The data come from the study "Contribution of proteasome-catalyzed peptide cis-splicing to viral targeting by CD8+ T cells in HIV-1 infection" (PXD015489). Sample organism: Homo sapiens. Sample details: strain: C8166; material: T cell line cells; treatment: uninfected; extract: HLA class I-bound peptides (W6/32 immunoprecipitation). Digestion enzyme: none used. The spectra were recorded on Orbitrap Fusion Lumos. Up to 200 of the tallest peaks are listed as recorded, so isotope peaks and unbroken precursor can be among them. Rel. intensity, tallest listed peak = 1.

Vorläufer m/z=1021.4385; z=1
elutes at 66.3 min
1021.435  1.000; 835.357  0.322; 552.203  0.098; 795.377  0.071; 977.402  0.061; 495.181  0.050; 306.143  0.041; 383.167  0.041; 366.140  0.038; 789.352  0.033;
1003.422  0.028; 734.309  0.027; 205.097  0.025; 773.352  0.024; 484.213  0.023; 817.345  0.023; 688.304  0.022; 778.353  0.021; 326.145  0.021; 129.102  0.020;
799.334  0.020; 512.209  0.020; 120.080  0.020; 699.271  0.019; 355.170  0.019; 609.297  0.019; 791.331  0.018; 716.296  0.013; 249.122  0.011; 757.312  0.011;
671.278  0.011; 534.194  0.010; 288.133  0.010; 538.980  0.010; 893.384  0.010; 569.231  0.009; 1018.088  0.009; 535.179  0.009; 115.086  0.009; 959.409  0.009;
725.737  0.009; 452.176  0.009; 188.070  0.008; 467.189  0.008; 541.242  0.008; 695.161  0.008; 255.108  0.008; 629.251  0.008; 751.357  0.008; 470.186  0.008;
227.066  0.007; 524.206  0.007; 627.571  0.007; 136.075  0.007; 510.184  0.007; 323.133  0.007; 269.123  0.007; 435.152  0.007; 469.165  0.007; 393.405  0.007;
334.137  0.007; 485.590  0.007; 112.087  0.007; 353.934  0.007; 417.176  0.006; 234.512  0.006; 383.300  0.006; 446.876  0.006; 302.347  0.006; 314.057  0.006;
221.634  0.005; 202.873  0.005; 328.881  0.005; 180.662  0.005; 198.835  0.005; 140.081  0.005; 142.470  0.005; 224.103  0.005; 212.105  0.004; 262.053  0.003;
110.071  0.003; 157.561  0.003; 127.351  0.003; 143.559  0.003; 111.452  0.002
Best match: (pyro)-QDREGFTW - firm, 99%
Formula: C46H60N12O15; Calculated mass: 1020.4301 Da; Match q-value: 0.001; Species: Homo sapiens; Measured neutral mass: 1020.431 Da; Order not shown by the fragments: Q1-D2
Fragment assignments: precursor (1021.44), b5-NH3 (552.20), y6 (795.38), b4-NH3 (495.18), y2 (306.14), b3 (383.17), a7 (789.35), precursor-H2O (1003.42), y1 (205.10), a4 (484.21), b7 (817.35), a6 (688.30), y6-NH3 (778.35), b7-H2O (799.33), b4 (512.21), imm. F (120.08), b6-NH3 (699.27), a3 (355.17), b6 (716.30), y2-H2O (288.13), y7-NH3 (893.38), b5 (569.23), b2 (227.07), int. EGF (334.14), imm. R-NH3 (112.09)